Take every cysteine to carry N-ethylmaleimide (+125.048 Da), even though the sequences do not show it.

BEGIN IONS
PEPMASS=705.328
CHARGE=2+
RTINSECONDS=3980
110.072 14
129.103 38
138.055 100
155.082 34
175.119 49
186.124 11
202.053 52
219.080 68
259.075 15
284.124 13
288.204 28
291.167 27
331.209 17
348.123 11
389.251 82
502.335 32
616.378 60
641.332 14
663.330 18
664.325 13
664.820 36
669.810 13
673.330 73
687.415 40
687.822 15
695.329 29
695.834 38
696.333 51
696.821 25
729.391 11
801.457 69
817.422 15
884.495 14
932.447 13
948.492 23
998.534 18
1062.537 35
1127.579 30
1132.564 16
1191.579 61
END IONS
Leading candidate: AM(ox)ENM(ox)NANITLR
Posterior probability: 99%
Modifications: oxidation on M2 and oxidation on M5
Formula: C55H96N18O21S2
Calculated monoisotopic mass: 1408.6439 Da
Explained intensity: 59%
Bonds covered: 11 of 11
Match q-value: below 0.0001
Stretches of unproven order: none
Assignments: b2-CH4SO = 155.082, y1 = 175.119, b2 = 219.080, b3-CH4SO = 284.124, y2 = 288.204, b3 = 348.123, y3 = 389.251, y4 = 502.335, y5 = 616.378, y11^2 = 669.810, precursor-CH4SO^2 = 673.330, y6 = 687.415, precursor-NH3^2 = 696.821, y7 = 801.457, y8-CH4SO = 884.495, y8 = 948.492, y9-CH4SO = 998.534, y9 = 1062.537, y10-CH4SO = 1127.579, y10 = 1191.579

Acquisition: The sample under study is from Drosophila melanogaster. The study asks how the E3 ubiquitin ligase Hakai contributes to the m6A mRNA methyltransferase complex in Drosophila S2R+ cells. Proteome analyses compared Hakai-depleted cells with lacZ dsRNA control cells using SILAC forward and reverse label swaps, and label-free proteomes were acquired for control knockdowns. Experimental condition: strain: S2R+; material: cells; genotype: control knockdown (lacZ dsRNA). Proteolysis: trypsin. Instrument and fragmentation method: Q Exactive Plus, HCD.